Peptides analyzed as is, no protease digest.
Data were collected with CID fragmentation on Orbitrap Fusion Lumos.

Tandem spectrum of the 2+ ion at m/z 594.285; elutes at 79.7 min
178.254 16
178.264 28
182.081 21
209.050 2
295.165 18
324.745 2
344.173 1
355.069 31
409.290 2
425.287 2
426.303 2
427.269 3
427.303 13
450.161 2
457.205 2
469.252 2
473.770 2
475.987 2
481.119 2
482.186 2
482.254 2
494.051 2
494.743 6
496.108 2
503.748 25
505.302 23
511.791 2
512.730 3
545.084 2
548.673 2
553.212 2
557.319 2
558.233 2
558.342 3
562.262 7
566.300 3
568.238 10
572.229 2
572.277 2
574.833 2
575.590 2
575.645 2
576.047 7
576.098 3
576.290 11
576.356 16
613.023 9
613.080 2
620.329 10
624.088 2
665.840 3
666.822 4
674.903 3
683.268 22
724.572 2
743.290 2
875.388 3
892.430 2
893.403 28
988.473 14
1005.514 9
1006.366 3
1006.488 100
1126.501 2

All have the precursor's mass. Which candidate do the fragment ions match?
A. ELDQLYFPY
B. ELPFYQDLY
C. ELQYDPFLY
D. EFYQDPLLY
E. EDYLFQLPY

D, which is EFYQDPLLY.

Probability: 0.98
Peak annotations:
b8: 1006.488
b7: 893.403
y4: 505.302
b5: 683.268
y1: 182.081
y2: 295.165
b8-H2O: 988.473
y5: 620.329
b4: 568.238
b7-H2O: 875.388